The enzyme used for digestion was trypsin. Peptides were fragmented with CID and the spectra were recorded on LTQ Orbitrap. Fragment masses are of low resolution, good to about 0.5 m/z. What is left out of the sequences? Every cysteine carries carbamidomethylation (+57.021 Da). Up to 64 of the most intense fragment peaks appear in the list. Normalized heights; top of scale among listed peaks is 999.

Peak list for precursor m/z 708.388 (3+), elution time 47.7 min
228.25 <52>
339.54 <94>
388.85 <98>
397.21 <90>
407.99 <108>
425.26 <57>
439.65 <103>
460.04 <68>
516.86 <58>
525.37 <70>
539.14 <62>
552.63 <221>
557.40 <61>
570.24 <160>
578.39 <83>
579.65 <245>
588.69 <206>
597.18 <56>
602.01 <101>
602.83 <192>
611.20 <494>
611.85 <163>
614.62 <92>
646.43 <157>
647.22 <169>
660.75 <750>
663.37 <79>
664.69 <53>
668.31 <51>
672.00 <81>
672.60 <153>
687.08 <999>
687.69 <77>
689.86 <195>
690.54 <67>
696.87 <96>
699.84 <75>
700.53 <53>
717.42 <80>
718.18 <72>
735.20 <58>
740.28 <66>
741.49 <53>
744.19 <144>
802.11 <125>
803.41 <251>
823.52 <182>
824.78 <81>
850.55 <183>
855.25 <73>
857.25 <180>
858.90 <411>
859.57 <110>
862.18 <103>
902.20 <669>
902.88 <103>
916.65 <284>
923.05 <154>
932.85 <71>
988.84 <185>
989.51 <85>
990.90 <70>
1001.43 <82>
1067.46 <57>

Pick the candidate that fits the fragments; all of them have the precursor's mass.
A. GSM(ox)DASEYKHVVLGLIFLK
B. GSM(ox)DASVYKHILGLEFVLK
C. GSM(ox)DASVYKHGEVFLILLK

(A)
Matched b and y ions per candidate: 15 for A, 8 for B and 6 for C.

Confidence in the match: high
Peak identities: 690.54 = y6, 803.41 = y7, 902.20 = y8, 1001.43 = y9, 570.24 = y10^2, 823.52 = y14^2, 916.65 = y16^2, 857.25 = b8, 611.20 = b11^2, 407.99 = b11^3, 660.75 = b12^2, 717.42 = b13^2, 988.84 = b18^2, 460.04 = b5-18, 552.63 = b10-18^2, 858.90 = y15^2 or b16^2